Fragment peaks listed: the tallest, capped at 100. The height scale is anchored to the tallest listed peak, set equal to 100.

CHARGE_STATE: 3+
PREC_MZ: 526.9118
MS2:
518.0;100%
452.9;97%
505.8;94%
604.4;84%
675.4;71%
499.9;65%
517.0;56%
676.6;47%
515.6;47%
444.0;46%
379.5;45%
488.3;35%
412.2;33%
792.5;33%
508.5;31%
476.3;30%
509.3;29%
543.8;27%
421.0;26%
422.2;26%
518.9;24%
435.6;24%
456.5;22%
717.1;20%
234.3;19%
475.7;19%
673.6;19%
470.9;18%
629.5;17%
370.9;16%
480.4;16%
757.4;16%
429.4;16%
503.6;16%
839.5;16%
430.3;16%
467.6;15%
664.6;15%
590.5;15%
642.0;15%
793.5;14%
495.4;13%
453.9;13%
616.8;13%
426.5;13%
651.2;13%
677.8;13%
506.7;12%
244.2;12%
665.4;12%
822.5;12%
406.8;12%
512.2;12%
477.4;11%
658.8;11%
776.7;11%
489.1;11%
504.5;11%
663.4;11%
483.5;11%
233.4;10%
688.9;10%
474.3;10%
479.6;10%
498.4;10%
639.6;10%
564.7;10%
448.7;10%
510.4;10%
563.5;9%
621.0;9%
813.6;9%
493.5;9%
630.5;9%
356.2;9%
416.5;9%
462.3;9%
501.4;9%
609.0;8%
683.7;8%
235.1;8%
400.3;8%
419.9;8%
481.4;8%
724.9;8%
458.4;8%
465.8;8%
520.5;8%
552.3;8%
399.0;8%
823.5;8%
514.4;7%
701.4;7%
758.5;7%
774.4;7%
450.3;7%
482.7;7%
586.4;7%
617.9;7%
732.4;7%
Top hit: DFHTQQM(ox)AQELSK [99%]
Molecular formula: C66H103N19O24S
Monoisotopic mass: 1577.7144 Da
Precursor mass error: -0.5 ppm
Cleavages seen: 10 of 12
Observed mass: 1577.714 Da
Assignments: 234.3 [y2+]; 476.3 [y4+]; 604.4 [y5+]; 675.4 [y6+]; 822.5 [y7+]; 412.2 [y7++]; 590.5 [y10++]; 732.4 [y12++]; 400.3 [b3+]; 501.4 [b4+]; 757.4 [b6+]; 379.5 [b6++]; 452.9 [b7++]; 488.3 [b8++]; 552.3 [b9++]; 616.8 [b10++]; 717.1 [b12++]; 458.4 [y4-H2O+]; 586.4 [y5-H2O+]; 477.4 [y4+ 13C]; 758.5 [b6+ 13C]; 823.5 [y7+ 13C]

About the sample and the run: The study's record names Bathymodiolus thermophilus and Bathymodiolus azoricus. The digest was prepared with trypsin. Fragment tolerance: 0.5 m/z.